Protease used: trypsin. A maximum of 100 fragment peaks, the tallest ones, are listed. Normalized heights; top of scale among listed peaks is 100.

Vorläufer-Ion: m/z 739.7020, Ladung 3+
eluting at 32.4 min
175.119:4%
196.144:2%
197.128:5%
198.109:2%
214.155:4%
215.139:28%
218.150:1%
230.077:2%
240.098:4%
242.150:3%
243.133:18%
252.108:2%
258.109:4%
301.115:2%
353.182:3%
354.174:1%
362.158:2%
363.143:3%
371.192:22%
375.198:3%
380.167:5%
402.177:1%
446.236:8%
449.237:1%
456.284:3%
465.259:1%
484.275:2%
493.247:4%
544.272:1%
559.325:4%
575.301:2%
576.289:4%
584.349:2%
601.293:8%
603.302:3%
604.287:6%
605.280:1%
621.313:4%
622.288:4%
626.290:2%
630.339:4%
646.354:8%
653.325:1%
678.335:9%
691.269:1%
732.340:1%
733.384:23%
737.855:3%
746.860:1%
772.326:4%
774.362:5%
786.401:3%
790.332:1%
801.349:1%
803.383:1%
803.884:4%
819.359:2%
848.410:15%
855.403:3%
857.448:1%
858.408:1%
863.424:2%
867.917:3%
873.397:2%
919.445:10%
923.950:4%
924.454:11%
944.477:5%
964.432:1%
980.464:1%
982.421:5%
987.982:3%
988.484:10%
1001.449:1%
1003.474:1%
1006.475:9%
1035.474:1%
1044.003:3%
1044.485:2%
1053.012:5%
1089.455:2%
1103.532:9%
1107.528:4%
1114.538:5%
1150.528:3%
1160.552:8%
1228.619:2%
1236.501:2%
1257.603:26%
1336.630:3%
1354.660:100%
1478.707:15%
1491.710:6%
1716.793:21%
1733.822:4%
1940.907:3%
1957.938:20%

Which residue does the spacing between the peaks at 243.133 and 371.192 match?
Gap of 128.059 observed, consistent with residue mass 128.059 for glutamine (Q).

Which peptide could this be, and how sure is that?
1. LEQIQNHPPGPSADSSLAAER, probability 0.99

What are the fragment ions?
175.119 [y(1)+]; 214.155 [internal QI-CO]; 215.139 [a(2)+]; 240.098 [internal EQ-H2O]; 242.150 [internal QI]; 243.133 [b(2)+]; 252.108 [internal NH]; 258.109 [internal EQ]; 353.182 [b(3)-H2O+]; 371.192 [b(3)+]; 375.198 [y(3)+]; 380.167 [internal QNH]; 446.236 [y(4)+]; 456.284 [a(4)+]; 484.275 [b(4)+]; 559.325 [y(5)+]; 646.354 [y(6)+]; 733.384 [y(7)+]; 737.855 [y(15)-NH3++]; 803.383 [y(16)++]; 848.410 [y(8)+]; 858.408 [y(17)-H2O++]; 919.445 [y(9)+]; 923.950 [y(18)++]; 987.982 [y(19)++]; 1006.475 [y(10)+]; 1044.003 [y(20)-NH3++]; 1103.532 [y(11)+]; 1160.552 [y(12)+]; 1257.603 [y(13)+]; 1354.660 [y(14)+]; 1491.710 [y(15)+]; 1716.793 [y(17)-NH3+]; 1733.822 [y(17)+]; 1957.938 [y(19)-NH3+]

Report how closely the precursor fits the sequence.
The theoretical m/z is 739.7013, which gives an error of +0.9 ppm.

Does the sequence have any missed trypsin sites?
The peptide contains none.

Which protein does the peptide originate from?
TECPR1-like DysF domain-containing protein (SMACR_06568, A0A8S8ZW53), residues 318 to 338.